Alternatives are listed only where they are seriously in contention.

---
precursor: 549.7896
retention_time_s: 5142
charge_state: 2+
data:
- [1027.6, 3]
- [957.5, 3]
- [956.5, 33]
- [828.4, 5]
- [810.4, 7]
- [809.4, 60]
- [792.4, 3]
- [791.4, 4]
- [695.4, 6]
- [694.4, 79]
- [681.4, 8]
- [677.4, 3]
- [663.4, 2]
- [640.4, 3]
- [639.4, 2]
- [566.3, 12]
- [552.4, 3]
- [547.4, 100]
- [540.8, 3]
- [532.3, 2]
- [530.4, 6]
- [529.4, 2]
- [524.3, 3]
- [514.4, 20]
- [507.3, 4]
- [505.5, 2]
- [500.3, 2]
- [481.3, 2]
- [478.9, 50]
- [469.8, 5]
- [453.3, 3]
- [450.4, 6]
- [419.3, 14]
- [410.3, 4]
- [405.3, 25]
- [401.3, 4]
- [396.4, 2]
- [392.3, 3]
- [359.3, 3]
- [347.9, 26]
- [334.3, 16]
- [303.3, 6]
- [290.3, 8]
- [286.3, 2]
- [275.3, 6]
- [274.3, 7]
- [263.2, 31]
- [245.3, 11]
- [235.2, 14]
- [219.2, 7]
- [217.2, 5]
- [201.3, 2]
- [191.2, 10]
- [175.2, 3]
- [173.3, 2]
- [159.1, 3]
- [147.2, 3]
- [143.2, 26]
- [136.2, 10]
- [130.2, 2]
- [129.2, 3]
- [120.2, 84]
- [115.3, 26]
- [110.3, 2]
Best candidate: AAM[Oxidation]DLLVGHR (confidence 99%)
Calculated monoisotopic mass: 1097.5652 Da
Precursor mass error: -0.5 ppm
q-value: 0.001
Precursor neutral mass: 1097.565 Da
Stretches of unproven order: L5-H9
Peak identities: 175.2: y1; 694.4: y6; 347.9: y6^2; 809.4: y7; 956.5: y8; 478.9: y8^2; 1027.6: y9; 514.4: y9^2; 143.2: b2; 290.3: b3; 450.4: y4-H2O; 677.4: y6-NH3; 791.4: y7-H2O; 500.3: b5-H2O; 115.3: a2; 405.3: b4 or y7^2; 110.3: imm H; 695.4: y6 isotope; 810.4: y7 isotope; 957.5: y8 isotope

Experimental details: Cleaved with trypsin. The instrument was Orbitrap Fusion Lumos. Fragment m/z values are accurate only to about 0.5.